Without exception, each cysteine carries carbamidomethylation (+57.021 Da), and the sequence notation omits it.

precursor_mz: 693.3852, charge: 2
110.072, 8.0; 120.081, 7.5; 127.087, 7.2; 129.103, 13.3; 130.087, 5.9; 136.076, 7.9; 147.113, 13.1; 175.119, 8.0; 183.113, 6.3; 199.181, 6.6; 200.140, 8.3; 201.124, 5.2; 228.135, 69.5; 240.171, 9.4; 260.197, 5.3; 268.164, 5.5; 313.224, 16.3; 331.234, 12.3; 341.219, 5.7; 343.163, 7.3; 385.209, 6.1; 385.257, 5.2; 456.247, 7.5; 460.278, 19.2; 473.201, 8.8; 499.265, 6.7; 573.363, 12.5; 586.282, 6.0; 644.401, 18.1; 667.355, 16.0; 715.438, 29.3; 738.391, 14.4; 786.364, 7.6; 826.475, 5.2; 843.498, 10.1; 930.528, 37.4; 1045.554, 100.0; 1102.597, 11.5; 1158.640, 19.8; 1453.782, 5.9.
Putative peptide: GGLIDSQAAIEALK 99%
Elemental formula: C60H104N16O21; Explained intensity: 72%; Bond coverage: 11 of 13; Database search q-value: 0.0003; Measured neutral mass: 1384.756 Da; Residues the ladder does not order: G1-L3
Matched peaks: 1045.554 y10 | 228.135 b3 | 930.528 y9 | 715.438 y7 | 1158.640 y11 | 460.278 y4 | 644.401 y6 | 313.224 y3-H2O | 129.103 y1-H2O | 147.113 y1 | 573.363 y5 | 331.234 y3 | 843.498 y8 | 200.140 a3 | 456.247 b5 | 385.209 internal-AAIE | 130.087 y1-NH3 | 341.219 b4 | 260.197 y2 | 826.475 y8-NH3

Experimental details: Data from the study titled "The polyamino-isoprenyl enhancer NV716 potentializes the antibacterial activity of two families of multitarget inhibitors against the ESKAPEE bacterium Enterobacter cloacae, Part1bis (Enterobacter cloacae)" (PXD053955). Species sampled: Enterobacter cloacae. Conditions of this sample: strain: ATCC 23355; material: cell lysate; extract: streptavidin enrichment of click-labelled proteins. Enzymatic digestion was performed using trypsin. The instrument used was Q Exactive Plus. The peak lists were processed by MaxQuant, which moves fragments of known charge to their 1+ m/z.